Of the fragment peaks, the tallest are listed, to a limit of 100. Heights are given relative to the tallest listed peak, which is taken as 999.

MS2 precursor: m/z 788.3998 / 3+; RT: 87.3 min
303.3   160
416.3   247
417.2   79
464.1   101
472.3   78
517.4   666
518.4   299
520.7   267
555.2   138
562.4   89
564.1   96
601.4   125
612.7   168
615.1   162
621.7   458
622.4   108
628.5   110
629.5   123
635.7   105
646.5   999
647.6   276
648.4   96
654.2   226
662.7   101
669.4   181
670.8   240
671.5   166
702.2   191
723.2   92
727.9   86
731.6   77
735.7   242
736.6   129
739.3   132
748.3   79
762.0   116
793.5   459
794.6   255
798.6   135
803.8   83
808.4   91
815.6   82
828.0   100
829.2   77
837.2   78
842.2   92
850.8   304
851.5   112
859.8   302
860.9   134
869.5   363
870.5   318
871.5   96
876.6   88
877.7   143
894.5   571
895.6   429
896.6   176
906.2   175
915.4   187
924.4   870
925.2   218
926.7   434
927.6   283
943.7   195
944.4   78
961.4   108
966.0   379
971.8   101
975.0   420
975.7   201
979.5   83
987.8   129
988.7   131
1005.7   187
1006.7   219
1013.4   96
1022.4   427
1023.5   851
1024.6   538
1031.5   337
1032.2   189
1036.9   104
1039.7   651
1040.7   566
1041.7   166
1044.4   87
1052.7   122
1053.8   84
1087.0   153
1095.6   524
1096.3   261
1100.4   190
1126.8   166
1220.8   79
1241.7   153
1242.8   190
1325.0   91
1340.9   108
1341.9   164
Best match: AAVEAAREAGLSDVETFETIQR (confidence 0.99)
Calculated mass: 2362.1765 Da | Backbone bonds with an ion: 13 of 21 | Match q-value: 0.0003 | Measured neutral mass: 2362.178 Da
Peak identities: 303.3: y2, 416.3: y3, 417.2: y3 13C, 517.4: y4, 518.4: y4 13C, 564.1: b12 2+, 621.7: b13 2+, 628.5: y5-H2O, 646.5: y5, 647.6: y5 13C, 669.4: b7, 670.8: b14 2+, 748.3: y13 2+, 793.5: y6, 794.6: y6 13C, 798.6: b8, 851.5: b9-H2O, 859.8: b17 2+, 869.5: b9, 894.5: y7, 924.4: b18 2+, 1023.5: y8, 1024.6: y8 13C, 1031.5: b20 2+, 1039.7: b11, 1220.8: y10-NH3, 1241.7: b13

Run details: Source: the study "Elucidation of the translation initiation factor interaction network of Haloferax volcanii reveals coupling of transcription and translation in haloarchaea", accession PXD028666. Sample organism: Haloferax volcanii. Recorded for this sample: material: cytoplasmic extract, nickel affinity eluate; extract: His6-tag co-affinity isolation, tryptic digest. The sample was digested using trypsin. Fragmentation was carried out by CID, with LTQ Orbitrap Velos as the instrument. The fragment scans are low resolution (about ±0.5 m/z).